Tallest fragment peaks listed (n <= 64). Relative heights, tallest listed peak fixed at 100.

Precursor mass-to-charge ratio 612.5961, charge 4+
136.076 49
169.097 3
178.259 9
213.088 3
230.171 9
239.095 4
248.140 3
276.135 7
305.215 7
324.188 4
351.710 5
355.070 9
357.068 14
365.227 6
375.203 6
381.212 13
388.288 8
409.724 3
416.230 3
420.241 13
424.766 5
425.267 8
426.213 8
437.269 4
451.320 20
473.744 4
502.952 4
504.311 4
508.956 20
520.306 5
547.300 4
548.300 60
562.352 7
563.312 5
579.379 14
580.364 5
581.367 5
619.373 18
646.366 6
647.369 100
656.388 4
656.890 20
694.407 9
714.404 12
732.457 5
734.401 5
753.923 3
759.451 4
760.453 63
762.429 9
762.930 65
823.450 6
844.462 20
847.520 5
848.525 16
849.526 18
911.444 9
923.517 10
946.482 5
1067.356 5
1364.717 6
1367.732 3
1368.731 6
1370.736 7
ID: (tmtpro)-DQVIYPDGK(tmtpro)EDQK(tmtpro) (99%)
Elemental formula: C90[13C]21H178N20[15N]6O34 | Calculated monoisotopic mass: 2446.3525 Da | Precursor mass error: +1.1 ppm | Matched intensity: 68% | Bond coverage: 11 of 12 | Precursor neutral mass: 2446.355 Da | Stretches of unproven order: G8-K9
Fragment matches: 451.320 [y1] | 579.379 [y2] | 694.407 [y3] | 823.450 [y4] | 656.890 [y6++] | 714.404 [y7++] | 762.930 [y8++] | 508.956 [y8+++] | 844.462 [y9++] | 563.312 [y9+++] | 420.241 [b1] | 548.300 [b2] | 647.369 [b3] | 760.453 [b4] | 923.517 [b5] | 562.352 [y2-NH3] | 753.923 [y8-H2O++] | 520.306 [a2] | 619.373 [a3] | 732.457 [a4] | 213.088 [internal-PD] | 734.401 [internal-DGK(tmtpro)E] | 946.482 [internal-PDGK(tmtpro)ED] | 136.076 [Y immonium] | 305.215 [intact tag]

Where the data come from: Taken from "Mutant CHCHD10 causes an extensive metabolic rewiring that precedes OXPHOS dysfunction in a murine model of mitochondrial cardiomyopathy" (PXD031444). This sample is of Mus musculus origin. Experimental condition: material: heart. Enzyme used for proteolysis: trypsin. Instrument = Orbitrap Fusion Lumos; fragmentation = HCD.